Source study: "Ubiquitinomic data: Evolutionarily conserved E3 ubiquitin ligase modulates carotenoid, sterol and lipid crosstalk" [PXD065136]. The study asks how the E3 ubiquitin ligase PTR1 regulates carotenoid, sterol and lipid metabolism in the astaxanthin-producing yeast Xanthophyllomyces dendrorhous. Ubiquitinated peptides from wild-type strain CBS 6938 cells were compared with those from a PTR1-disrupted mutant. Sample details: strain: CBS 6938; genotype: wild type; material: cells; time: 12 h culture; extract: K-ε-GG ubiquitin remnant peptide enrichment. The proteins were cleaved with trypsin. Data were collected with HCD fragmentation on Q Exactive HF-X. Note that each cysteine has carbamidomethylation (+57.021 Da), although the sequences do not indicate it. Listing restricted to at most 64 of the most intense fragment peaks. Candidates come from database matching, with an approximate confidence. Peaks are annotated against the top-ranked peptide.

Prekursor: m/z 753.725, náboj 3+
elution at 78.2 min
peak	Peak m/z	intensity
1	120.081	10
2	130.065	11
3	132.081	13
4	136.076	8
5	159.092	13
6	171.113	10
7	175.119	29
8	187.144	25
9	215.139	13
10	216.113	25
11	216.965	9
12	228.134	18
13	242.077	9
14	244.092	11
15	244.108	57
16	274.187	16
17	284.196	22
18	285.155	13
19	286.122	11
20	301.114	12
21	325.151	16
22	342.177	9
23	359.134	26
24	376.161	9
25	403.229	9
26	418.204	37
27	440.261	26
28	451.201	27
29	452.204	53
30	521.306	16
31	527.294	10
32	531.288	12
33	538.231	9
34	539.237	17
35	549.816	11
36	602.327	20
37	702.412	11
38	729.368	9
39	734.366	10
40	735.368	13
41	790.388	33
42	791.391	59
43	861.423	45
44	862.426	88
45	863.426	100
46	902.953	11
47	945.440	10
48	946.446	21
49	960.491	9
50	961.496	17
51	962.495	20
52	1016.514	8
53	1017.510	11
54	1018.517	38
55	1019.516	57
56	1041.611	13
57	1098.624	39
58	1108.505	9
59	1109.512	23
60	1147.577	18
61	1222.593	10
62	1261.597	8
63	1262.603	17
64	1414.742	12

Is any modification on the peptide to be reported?
Yes, record a diglycine remnant of ubiquitin on K15.

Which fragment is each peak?
175.119 y1 +R, 274.187 y2 +V, 403.229 y3 +E, 702.412 y6 +SVI, 1041.611 y8 +PK(+114.04), 521.306 y8^2, 1098.624 y9 +G, 549.816 y9^2, 1414.742 y12 +GCV, 902.953 y16^2, 1016.514 y19^2 +GGL, 228.134 b2 +LN, 285.155 b3 +G, 342.177 b4 +G, 325.151 b4-17, 863.426 b17-18^2

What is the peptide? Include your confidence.
LNGGLGTTMGCVGPK(+114.04)SVIEVR
Confidence: secure
Could also be: nothing close
Apparently also in the isolation window: GWDQGVAGMAIGGER/2 at m/z 752.35, with 244.108 b2, 359.134 b3, 418.204 y4, 531.288 y5, 602.327 y6, 790.388 y8, 861.423 y9, 960.491 y10, 1017.510 y11